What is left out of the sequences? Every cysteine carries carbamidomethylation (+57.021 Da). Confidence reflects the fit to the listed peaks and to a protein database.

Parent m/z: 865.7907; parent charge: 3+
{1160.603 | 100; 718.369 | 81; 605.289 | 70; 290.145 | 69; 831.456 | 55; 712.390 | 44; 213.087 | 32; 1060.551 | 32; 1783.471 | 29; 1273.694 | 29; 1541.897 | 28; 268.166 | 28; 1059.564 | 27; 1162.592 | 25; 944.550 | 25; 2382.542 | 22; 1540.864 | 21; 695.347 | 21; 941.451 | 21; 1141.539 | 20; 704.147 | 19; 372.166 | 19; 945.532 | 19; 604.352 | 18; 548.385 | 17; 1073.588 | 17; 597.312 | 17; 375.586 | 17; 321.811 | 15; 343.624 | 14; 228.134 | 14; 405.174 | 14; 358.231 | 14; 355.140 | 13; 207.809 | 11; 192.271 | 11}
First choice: VQNWALPDMPGLITDILLSLDDR - 0.99
Chemical formula: C116H187N29O36S
Theoretical neutral mass: 2594.3414 Da
Error: +3.4 ppm
Bonds covered: 12 of 22
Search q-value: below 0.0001
Source protein: SELENBP1 (MEDL_16819, A0A8S3R0G6)
Position in protein: 303-325
Precursor neutral mass: 2594.350 Da
Stretches of unproven order: V1-Q2, N3-L6, P7-M9, P10-L12, S19-L20, D22-R23
Fragment matches: 290.145 is y(2), 405.174 is y(3), 605.289 is y(5), 718.369 is y(6), 831.456 is y(7), 944.550 is y(8), 1059.564 is y(9), 1160.603 is y(10), 1273.694 is y(11), 1540.864 is y(14), 228.134 is b(2), 712.390 is b(6), 695.347 is b(6)-NH3, 213.087 is internal-PD, 268.166 is internal-PGL, 372.166 is internal-NWA

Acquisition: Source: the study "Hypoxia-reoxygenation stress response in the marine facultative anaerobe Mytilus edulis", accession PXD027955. Species: Mytilus edulis. Experimental condition: material: digestive gland mitochondria; extract: phosphoprotein enrichment; treatment: hypoxia-reoxygenation (10 min anoxia, 15 min reoxygenation). Digestion: trypsin. The instrument used was Q Exactive.